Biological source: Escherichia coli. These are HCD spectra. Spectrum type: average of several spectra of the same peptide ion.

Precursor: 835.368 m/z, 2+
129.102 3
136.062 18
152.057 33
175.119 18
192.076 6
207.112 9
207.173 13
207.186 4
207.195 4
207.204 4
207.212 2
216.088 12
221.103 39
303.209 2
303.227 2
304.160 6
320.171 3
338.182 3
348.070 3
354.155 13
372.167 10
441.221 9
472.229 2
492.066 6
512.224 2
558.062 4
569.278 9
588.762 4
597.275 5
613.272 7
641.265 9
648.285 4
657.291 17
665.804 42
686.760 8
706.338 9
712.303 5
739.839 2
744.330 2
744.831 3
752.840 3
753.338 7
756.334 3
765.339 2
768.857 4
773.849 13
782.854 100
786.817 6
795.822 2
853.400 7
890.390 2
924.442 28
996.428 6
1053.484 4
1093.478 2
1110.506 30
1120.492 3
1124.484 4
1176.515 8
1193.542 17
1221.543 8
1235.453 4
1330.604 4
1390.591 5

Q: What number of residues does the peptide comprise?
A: It contains 13 residues.

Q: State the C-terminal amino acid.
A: Arginine, written R.

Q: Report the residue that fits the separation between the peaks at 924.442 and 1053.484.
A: Gap of 129.042 observed, consistent with residue mass 129.043 for glutamate (E).

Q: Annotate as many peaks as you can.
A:
175.12 y1
304.16 y2
441.22 y3
569.28 y4
706.34 y5
853.40 y6
924.44 y7
1053.48 y8
1110.51 y9
372.17 b3
1093.48 y9-NH3
354.16 b3-H2O
207.11 a2

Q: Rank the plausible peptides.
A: SFHM(cam)GEAFHQHER, 0.99

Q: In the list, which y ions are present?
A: y1, y2, y3, y4, y5, y6, y7, y8 and y9.